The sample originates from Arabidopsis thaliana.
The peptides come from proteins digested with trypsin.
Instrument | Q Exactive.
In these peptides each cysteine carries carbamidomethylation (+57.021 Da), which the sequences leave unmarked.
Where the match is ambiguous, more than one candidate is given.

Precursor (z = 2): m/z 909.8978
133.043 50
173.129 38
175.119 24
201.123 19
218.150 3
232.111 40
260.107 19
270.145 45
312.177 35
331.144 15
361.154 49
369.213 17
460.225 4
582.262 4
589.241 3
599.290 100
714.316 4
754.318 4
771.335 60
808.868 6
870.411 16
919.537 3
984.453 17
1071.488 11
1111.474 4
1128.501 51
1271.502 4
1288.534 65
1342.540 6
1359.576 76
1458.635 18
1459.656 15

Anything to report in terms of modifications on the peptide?
No.

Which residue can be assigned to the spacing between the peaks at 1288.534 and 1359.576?
The gap amounts to 71.042; the matching residue is alanine (A) at residue mass 71.037.

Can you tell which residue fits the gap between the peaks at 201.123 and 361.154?
It works out to 160.031, which fits cysteine (C) with carbamidomethylation (residue mass 160.031).

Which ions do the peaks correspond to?
y1 +R = 175.119; y2 +H = 312.177; y5 +GTE = 599.290; y6 +D = 714.316; y7 +G = 771.335; y8 +V = 870.411; y9 +N = 984.453; y10 +S = 1071.488; y11 +G = 1128.501; y12 +C = 1288.534; y13 +A = 1359.576; y14 +V = 1458.635; b2 +SL = 201.123; b3 +C = 361.154; b4 +V = 460.225; y5-NH3 = 582.262; y7-NH3 = 754.318; y11-NH3 = 1111.474; y12-NH3 = 1271.502; y13-NH3 = 1342.540; a2 = 173.129; int. CV-CO = 232.111; int. CV = 260.107; int. CVA = 331.144; C(cam) immonium = 133.043

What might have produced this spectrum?
SLCVACGSNVGDGTEHR
How sure: 99%

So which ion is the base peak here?
The ion y5 accounts for m/z 599.290: the last 5 residues (GTEHR), charge 1+.